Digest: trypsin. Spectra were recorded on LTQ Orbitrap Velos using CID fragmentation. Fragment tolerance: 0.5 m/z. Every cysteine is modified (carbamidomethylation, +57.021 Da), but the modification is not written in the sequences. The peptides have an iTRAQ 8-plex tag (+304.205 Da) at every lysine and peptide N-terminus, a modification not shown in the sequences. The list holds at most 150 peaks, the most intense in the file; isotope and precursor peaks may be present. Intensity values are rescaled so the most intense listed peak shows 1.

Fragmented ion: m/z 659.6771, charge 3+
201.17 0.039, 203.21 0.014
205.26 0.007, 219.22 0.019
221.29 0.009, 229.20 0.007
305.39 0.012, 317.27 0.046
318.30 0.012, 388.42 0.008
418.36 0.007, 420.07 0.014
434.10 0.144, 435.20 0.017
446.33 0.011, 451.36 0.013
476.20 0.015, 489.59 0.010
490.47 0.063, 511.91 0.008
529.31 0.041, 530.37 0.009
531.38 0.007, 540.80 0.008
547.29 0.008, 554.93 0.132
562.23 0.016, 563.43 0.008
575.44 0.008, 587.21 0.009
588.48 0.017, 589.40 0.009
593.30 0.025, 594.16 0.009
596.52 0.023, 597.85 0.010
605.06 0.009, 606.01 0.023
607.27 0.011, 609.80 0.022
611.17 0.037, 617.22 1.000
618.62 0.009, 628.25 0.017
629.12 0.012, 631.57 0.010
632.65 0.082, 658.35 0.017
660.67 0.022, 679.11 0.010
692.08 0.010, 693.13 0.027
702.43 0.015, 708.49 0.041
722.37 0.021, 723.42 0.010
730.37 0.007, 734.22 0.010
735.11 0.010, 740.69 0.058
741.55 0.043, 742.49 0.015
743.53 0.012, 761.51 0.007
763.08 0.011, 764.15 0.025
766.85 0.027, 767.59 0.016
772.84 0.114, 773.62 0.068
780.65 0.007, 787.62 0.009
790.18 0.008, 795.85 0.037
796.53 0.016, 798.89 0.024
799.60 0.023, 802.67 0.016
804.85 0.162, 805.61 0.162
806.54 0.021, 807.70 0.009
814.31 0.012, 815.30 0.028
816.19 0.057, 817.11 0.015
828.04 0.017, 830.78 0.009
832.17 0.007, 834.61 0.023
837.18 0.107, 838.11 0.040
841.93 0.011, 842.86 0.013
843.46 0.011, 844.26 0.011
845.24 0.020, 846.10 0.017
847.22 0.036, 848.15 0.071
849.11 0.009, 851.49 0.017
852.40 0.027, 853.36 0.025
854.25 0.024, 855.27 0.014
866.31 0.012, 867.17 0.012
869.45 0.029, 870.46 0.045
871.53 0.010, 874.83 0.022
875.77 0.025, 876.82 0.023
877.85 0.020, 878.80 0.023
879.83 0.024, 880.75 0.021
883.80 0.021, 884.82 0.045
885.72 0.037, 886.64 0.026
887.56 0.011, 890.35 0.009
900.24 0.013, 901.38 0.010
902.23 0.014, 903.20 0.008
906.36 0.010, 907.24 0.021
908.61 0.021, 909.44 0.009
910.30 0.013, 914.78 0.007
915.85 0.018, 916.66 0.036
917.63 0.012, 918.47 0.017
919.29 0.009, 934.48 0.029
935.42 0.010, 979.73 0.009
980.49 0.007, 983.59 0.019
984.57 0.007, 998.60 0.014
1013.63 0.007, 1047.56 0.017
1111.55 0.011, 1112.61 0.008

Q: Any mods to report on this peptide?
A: Yes, list oxidation on M5 and oxidation on M7.

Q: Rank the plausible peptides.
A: EKLEM(+15.99)EM(+15.99)EAAR - confident

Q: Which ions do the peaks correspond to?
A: 317.27 y3+, 434.10 b1+ or b2++, 554.93 b4++, 593.30 y5+, 594.16 y5+ iso1, 693.13 b6++, 722.37 y6+, 723.42 y6+ iso1, 772.84 y10++, 869.45 y7+